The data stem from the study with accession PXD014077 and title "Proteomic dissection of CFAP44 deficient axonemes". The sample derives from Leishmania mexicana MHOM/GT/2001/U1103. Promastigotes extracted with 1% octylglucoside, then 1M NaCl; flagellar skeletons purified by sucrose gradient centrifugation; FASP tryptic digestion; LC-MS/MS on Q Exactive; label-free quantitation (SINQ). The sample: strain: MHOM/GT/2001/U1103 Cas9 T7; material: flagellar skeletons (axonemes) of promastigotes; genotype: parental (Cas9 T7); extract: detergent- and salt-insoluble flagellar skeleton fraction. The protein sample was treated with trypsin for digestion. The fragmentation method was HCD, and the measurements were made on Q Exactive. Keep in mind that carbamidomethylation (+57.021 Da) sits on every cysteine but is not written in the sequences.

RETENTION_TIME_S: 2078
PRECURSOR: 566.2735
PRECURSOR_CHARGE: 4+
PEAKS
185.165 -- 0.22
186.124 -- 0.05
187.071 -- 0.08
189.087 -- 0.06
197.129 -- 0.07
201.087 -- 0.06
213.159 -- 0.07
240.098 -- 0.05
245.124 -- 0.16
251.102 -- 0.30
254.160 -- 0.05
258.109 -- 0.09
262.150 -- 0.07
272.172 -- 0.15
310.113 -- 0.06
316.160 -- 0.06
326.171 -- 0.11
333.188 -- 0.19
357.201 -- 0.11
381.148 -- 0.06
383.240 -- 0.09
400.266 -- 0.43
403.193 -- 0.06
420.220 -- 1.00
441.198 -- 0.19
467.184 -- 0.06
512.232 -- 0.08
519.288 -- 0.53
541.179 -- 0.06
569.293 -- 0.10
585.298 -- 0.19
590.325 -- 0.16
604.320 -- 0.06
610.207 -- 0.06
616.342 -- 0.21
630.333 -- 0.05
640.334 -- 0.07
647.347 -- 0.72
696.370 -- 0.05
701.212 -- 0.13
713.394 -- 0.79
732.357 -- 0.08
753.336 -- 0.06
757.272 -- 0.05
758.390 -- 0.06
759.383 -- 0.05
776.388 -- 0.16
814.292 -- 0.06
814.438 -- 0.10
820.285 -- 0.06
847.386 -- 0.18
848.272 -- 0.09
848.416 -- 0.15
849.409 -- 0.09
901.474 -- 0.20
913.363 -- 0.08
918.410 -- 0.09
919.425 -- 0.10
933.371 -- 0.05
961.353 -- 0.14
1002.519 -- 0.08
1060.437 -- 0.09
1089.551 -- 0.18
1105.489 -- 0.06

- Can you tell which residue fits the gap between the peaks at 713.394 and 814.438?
  The match is threonine (T): gap 101.044, residue mass 101.048.

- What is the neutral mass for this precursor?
  In daltons, 2261.065, from (m/z − 1.00728) × 4.

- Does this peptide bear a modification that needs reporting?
  The answer is no.

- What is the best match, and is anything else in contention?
  - VLDGHACCFISTSTPSEPRK: 99%

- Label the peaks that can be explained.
    400.27 y3 +PRK
  616.34 y5 +SE
  713.39 y6 +P
  357.20 y6^2
  814.44 y7 +T
  901.47 y8 +S
  1002.52 y9 +T
  1089.55 y10 +S
  213.16 b2 +VL
  753.34 b7
  913.36 b8 +C
  1060.44 b9 +F
  383.24 y3-17
  696.37 y6-17
  185.17 a2
  310.11 internal DGH

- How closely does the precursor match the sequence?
  That is an error of +3.5 ppm, since the calculated m/z is 566.2715.

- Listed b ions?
  b2, b7, b8 and b9.

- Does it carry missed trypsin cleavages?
  The chain stayed uncut after R19, which makes 1.

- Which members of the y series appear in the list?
  y3, y5, y6, y7, y8, y9 and y10.